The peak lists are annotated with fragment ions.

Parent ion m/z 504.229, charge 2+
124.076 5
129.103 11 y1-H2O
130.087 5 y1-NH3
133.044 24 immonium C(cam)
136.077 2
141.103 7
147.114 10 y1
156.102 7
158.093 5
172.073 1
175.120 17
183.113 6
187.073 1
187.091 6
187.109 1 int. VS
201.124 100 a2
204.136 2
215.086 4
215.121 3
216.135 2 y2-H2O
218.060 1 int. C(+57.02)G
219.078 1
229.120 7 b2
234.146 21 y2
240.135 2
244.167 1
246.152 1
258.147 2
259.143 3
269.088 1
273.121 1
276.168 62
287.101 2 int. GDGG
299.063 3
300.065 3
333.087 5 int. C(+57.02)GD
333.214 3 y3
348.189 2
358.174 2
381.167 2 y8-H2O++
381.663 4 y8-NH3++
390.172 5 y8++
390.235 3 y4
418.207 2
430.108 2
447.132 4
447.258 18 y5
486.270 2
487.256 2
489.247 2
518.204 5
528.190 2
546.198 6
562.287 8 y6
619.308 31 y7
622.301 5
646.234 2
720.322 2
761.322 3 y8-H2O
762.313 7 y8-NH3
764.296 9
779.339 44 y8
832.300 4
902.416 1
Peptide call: DIC(+57.02)GDGGVSK
Conf.: 99%
Modified residues: carbamidomethylation on C3
Monoisotopic mass: 1006.4390 Da
Backbone bonds with an ion: 8 of 9
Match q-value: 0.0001

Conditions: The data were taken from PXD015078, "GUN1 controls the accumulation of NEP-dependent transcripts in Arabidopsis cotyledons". The specimen is from Arabidopsis thaliana. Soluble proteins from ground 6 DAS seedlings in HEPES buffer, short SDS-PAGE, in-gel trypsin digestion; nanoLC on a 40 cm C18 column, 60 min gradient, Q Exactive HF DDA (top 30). Conditions of this sample: strain: Col-0; genotype: wild type; material: seedlings (cotyledons); treatment: lincomycin; time: 6 days after sowing; extract: soluble protein fraction. Protein digestion was performed with trypsin.